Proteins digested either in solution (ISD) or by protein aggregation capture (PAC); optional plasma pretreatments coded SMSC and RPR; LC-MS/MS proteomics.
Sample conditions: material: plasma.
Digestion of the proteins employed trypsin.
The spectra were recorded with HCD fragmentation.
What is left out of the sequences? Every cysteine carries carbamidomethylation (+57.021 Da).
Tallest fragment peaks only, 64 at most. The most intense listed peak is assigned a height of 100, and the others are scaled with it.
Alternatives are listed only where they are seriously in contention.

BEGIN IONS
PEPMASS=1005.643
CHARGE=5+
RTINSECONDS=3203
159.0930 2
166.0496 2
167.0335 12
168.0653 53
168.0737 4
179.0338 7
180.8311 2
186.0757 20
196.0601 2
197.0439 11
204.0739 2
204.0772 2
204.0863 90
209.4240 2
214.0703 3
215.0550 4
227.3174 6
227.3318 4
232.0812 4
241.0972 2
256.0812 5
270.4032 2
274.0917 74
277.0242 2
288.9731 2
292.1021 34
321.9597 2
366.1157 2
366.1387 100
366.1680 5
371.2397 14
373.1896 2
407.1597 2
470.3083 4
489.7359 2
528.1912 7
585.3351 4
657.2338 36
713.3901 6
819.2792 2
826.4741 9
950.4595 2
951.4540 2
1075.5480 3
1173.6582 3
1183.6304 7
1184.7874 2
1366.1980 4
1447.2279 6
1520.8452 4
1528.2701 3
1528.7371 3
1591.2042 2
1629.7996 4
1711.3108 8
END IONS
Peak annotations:
- 371.2397: y3 +PVR
- 470.3083: y4 +V
- 585.3351: y5 +D
- 713.3901: y6 +Q
- 826.4741: y7 +L
- 1173.6582: y10 +FTV
- 1520.8452: y13 +SLF
- 168.0653: HexNAc-2H2O oxonium
- 186.0757: HexNAc-H2O oxonium
- 204.0863: HexNAc oxonium
- 274.0917: NeuAc-H2O oxonium
- 292.1021: NeuAc oxonium
- 366.1387: HexHexNAc oxonium
- 528.1912: Hex2HexNAc oxonium
- 657.2338: HexHexNAcNeuAc oxonium
- 1183.6304: Y1^2+
- 1366.1980: Y3^2+
- 1447.2279: Y4^2+
Peptide matches:
* VSN[Glycan:HexNAc5Hex6NeuAc3]QTLSLFFTVLQDVPVR, 90%
PTMs: an N-glycan of composition HexNAc5Hex6NeuAc3 on N3
Calculated monoisotopic mass: 5023.1736 Da
Share of listed intensity explained: 79%
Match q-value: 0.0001
Observed mass: 5023.179 Da
Residues the ladder does not order: V1-L6, S7-F9, F10-V12, P17-R19